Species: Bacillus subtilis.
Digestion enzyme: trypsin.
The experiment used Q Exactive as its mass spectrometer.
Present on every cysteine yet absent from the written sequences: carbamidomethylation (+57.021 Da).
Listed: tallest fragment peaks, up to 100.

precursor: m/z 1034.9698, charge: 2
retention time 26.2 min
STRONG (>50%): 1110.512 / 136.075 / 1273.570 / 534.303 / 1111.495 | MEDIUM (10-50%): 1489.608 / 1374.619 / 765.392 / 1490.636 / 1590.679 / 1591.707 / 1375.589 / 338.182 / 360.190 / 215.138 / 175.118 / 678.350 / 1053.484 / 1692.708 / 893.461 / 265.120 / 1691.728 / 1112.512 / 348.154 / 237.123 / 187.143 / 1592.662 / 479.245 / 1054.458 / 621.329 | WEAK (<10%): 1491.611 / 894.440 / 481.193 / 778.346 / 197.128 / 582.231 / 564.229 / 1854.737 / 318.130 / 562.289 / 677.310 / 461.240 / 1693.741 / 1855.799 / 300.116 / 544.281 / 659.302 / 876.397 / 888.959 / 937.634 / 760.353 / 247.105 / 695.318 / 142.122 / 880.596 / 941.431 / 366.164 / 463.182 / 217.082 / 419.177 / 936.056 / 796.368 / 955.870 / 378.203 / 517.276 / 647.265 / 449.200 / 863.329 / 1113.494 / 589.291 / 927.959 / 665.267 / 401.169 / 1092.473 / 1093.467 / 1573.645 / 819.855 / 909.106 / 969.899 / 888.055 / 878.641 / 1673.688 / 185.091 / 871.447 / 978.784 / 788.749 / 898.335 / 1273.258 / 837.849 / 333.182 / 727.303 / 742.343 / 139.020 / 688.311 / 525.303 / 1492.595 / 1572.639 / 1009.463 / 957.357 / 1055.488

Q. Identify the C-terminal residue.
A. That is arginine (R).

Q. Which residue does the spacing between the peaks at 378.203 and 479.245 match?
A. The spacing of 101.042 matches threonine (T), whose residue mass is 101.048.

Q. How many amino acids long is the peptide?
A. It contains 18 residues.

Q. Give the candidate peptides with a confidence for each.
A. LTYTTDTYGCQSGSPVYR (high)

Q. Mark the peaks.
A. 175.118 (y1), 338.182 (y2), 534.303 (y4), 621.329 (y5), 678.350 (y6), 765.392 (y7), 893.461 (y8), 1053.484 (y9), 1110.512 (y10), 1273.570 (y11), 1374.619 (y12), 1489.608 (y13), 1590.679 (y14), 1691.728 (y15), 215.138 (b2), 378.203 (b3), 479.245 (b4), 695.318 (b6), 796.368 (b7), 517.276 (y4-NH3), 1092.473 (y10-H2O), 1093.467 (y10-NH3), 1573.645 (y14-NH3), 837.849 (y15-NH3++), 969.899 (y17-NH3++), 197.128 (b2-H2O), 360.190 (b3-H2O), 461.240 (b4-H2O), 562.289 (b5-H2O), 677.310 (b6-H2O), 778.346 (b7-H2O), 941.431 (b8-H2O), 187.143 (a2), 185.091 (int. SP), 217.082 (int. TD), 237.123 (int. TY-CO), 247.105 (int. TY-H2O), 265.120 (int. TY), 300.116 (int. TTD-H2O), 318.130 (int. TTD), 348.154 (int. TYT-H2O), 366.164 (int. TYT), 419.177 (int. TTDT), 481.193 (int. YTTD), 136.075 (imm. Y)